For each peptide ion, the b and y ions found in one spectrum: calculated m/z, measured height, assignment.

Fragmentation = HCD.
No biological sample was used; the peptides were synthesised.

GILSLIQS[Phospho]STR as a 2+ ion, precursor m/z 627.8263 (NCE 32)
171.1128:68 [b_2]
175.1190:31 [y_1]
276.1666:7 [y_2]
284.1969:40 [b_3]
363.1987:22 [y_3]
371.2289:36 [b_4]
386.1735:9 [y_6(2+)]
442.7155:8 [y_7(2+)]
484.3130:10 [b_5]
530.1970:27 [y_4]
599.3156:10 [y_10(2+)]
658.2556:20 [y_5]
771.3397:93 [y_6]
884.4237:47 [y_7]
971.4557:100 [y_8]
1084.5398:37 [y_9]

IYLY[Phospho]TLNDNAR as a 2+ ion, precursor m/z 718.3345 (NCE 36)
175.1190:24 [y_1]
246.1561:11 [y_2]
277.1547:87 [b_2]
360.1990:56 [y_3]
390.2387:6 [b_3]
475.2259:21 [y_4]
580.2608:8 [y_9(2+)]
589.2689:57 [y_5]
633.2684:3 [b_4]
702.3529:47 [y_6]
803.4006:100 [y_7]
1046.4303:92 [y_8]
1159.5143:61 [y_9]
1322.5776:8 [y_10]

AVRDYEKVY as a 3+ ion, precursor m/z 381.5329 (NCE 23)
164.1106:1 [b_3(2+)]
171.1128:6 [b_2]
182.0812:12 [y_1]
221.6241:6 [b_4(2+)]
281.1496:7 [y_2]
303.1557:2 [b_5(2+)]
327.2139:1 [b_3]
351.1789:2 [y_5(2+)]
367.6770:1 [b_6(2+)]
409.2445:11 [y_3]
442.2408:11 [b_4]
481.2587:13 [b_8(2+)]
486.7429:100 [y_7(2+)]
536.2771:88 [y_8(2+)]
538.2871:15 [y_4]
605.3042:5 [b_5]
701.3505:2 [y_5]
734.3468:4 [b_6]
862.4418:2 [b_7]

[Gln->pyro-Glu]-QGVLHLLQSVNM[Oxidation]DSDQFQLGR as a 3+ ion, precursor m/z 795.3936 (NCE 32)
175.1190:45 [y_1]
232.1404:93 [y_2]
345.2245:83 [y_3]
473.2831:54 [y_4]
480.2691:20 [b_9(2+)]
518.2722:88 [b_5]
620.3515:81 [y_5]
631.3562:100 [b_6]
660.3425:24 [b_12(2+)]
744.4403:98 [b_7]
748.4100:61 [y_6]
863.4370:60 [y_7]
872.4988:86 [b_8]
950.4690:72 [y_8]
959.5309:79 [b_9]
1058.5994:20 [b_10]
1065.4960:75 [y_9]
1172.6422:19 [b_11]
1326.5743:30 [y_11]

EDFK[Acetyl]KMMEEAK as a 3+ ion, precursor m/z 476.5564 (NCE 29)
147.1128:33 [y_1]
218.1499:78 [y_2]
245.0768:9 [b_2]
304.1414:4 [y_5(2+)]
347.1925:20 [y_3]
369.6617:3 [y_6(2+)]
433.7092:59 [y_7(2+)]
476.2351:89 [y_4]
518.7619:100 [y_8(2+)]
562.2507:2 [b_4]
592.2961:62 [y_9(2+)]
607.2756:88 [y_5]
649.8096:25 [y_10(2+)]
690.3457:3 [b_5]
738.3161:53 [y_6]
821.3862:1 [b_6]
866.4110:24 [y_7]
1036.5166:2 [y_8]

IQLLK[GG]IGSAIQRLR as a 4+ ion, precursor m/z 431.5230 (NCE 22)
242.1499:23 [b_2]
338.5453:2 [y_9(3+)]
355.2340:14 [b_3]
355.7316:9 [b_5(2+)]
378.7456:4 [y_6(2+)]
412.2737:3 [b_6(2+)]
419.2580:16 [y_10(3+)]
422.2616:12 [y_7(2+)]
450.7723:100 [y_8(2+)]
456.9526:11 [y_11(3+)]
468.3181:8 [b_4]
494.6473:34 [y_12(3+)]
507.3144:57 [y_9(2+)]
537.3336:10 [y_13(3+)]
628.3833:10 [y_10(2+)]
684.9254:3 [y_11(2+)]
710.4559:8 [b_5]

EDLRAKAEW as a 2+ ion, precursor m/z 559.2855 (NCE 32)
205.0972:53 [y_1]
245.0768:7 [b_2]
334.1397:4 [y_2]
392.7192:7 [b_7(2+)]
437.2507:100 [y_7(2+)]
457.2405:35 [b_8(2+)]
494.7642:6 [y_8(2+)]
514.2620:9 [b_4]
533.2719:3 [y_4]
585.2991:7 [b_5]
604.3090:5 [y_5]
713.3940:34 [b_6]
760.4100:4 [y_6]
784.4312:32 [b_7]
873.4941:5 [y_7]
913.4738:51 [b_8]
988.5211:4 [y_8]